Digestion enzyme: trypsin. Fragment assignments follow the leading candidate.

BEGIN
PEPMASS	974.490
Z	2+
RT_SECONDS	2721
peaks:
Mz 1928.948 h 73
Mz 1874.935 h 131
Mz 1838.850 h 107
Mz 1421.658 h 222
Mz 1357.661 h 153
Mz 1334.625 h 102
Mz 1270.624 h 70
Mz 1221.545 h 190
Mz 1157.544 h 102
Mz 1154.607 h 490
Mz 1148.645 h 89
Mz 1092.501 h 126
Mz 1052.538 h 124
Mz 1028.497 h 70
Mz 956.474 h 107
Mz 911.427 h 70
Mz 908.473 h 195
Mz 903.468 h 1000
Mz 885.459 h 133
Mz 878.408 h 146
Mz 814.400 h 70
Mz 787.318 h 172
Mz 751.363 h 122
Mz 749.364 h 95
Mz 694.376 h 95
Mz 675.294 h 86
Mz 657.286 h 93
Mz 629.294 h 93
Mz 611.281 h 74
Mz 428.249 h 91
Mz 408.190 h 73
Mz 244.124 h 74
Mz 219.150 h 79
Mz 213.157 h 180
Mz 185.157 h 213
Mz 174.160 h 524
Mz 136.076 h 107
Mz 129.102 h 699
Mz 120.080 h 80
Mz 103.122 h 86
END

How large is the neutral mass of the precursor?
Subtract 1.00728 from the m/z and multiply the result by 2: 1946.965 Da.

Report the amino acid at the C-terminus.
Lysine (K).

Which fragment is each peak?
y3+ +NM[Oxidation]K (408.19), y6+ +NNL (749.36), y7+ +E (878.41), y9+ +DV (1092.50), y10+ +E (1221.55), y10++ (611.28), y11+ +L (1334.63), y12+ +S (1421.66), b2+ +LV (213.16), b5+ +ASG (428.25), y1-H2O+ (129.10), y9-CH4SO+ (1028.50), y10-CH4SO+ (1157.54), y11-CH4SO+ (1270.62), y12-CH4SO+ (1357.66)

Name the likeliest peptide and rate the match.
LVASGVSLEDVENNLNM[Oxidation]K
Confidence: 99%

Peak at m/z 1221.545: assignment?
The signal at m/z 1221.545 is annotated y10+: the last 10 residues (EDVENNLNMK), charge 1+.